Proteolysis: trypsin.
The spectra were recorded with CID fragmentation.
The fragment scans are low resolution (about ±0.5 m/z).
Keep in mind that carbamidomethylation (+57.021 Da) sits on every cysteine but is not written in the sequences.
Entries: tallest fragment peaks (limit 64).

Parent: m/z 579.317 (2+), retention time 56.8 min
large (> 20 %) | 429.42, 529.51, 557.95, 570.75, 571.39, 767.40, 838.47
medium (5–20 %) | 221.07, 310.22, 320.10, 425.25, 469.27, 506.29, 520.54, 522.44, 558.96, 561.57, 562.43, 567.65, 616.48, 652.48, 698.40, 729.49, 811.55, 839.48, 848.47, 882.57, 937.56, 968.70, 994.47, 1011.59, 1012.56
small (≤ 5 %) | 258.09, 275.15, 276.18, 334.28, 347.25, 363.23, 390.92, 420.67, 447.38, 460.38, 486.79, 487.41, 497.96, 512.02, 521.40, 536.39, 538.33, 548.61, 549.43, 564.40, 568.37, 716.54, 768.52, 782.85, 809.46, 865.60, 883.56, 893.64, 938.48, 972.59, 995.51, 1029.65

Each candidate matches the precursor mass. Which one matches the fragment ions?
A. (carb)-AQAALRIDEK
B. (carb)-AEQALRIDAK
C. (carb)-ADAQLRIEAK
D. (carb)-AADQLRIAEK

(carb)-AADQLRIAEK, labeled D.

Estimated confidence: fairly confident, 90%
Annotation: 347.25 is y3, 460.38 is y4, 616.48 is y5, 729.49 is y6, 972.59 is y8, 522.44 is y9²⁺, 698.40 is b6, 811.55 is b7, 882.57 is b8, 1011.59 is b9, 865.60 is b8-NH3, 994.47 is b9-NH3, 429.42 is b4 or y7²⁺, 570.75 is precursor-H2O²⁺, 883.56 is b8 13C, 995.51 is b9-NH3 13C, 1012.56 is b9 13C